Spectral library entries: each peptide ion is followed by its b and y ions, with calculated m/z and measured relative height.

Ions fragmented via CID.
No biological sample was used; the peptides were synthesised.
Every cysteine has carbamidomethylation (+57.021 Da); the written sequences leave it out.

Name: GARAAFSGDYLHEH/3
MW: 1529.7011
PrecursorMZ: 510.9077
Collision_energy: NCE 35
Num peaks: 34
156.0768 10 y(1)
211.5928 13 y(3)++
268.1348 20 y(4)++
285.1670 20 b(3)
287.6584 6 b(6)++
331.1745 10 b(7)++
349.6665 92 y(5)++
356.2041 6 b(4)
359.6852 11 b(8)++
407.1799 39 y(6)++
417.1987 26 b(9)++
422.1783 100 y(3)
427.2412 33 b(5)
435.6907 57 y(7)++
479.2067 61 y(8)++
498.7303 55 b(10)++
535.2623 82 y(4)
552.7409 22 y(9)++
555.2723 9 b(11)++
574.3096 75 b(6)
588.2595 5 y(10)++
623.7780 58 y(11)++
661.3416 41 b(7)
688.3231 60 b(13)++
698.3256 58 y(5)
701.8286 5 y(12)++
718.3631 27 b(8)
737.3471 1 y(13)++
813.3526 26 y(6)
833.3900 85 b(9)
870.3741 37 y(7)
957.4061 12 y(8)
996.4534 28 b(10)
1109.5375 7 b(11)

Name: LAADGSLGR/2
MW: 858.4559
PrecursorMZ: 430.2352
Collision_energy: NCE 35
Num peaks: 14
175.1190 1 y(1)
185.1284 38 b(2)
232.1404 5 y(2)
256.1656 8 b(3)
338.1747 6 y(7)++
345.2245 6 y(3)
371.1925 13 b(4)
373.6932 3 y(8)++
489.2780 23 y(5)
515.2460 2 b(6)
604.3049 26 y(6)
628.3301 2 b(7)
675.3420 100 y(7)
746.3792 10 y(8)

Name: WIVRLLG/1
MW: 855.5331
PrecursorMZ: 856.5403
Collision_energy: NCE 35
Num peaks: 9
300.1707 25 b(2)
302.2074 1 y(3)
399.2391 11 b(3)
458.3085 13 y(4)
555.3401 100 b(4)
557.3770 20 y(5)
668.4243 44 b(5)
670.4610 9 y(6)
781.5083 96 b(6)

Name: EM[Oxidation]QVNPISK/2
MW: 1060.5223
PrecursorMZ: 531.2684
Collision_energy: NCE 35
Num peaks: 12
234.1448 14 y(2)
277.0853 3 b(2)
347.2289 2 y(3)
393.2294 10 y(7)++
444.2816 82 y(4)
466.7471 1 y(8)++
504.2122 4 b(4)
558.3246 100 y(5)
618.2552 3 b(5)
657.3930 14 y(6)
785.4516 18 y(7)
828.3920 2 b(7)

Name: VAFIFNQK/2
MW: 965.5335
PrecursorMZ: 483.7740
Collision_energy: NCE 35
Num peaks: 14
171.1128 20 b(2)
275.1714 1 y(2)
318.1812 29 b(3)
389.2143 20 y(3)
398.7213 91 y(6)++
431.2653 25 b(4)
434.2398 3 y(7)++
536.2827 81 y(4)
578.3337 11 b(5)
649.3668 44 y(5)
692.3766 1 b(6)
796.4352 100 y(6)
820.4352 2 b(7)
867.4723 9 y(7)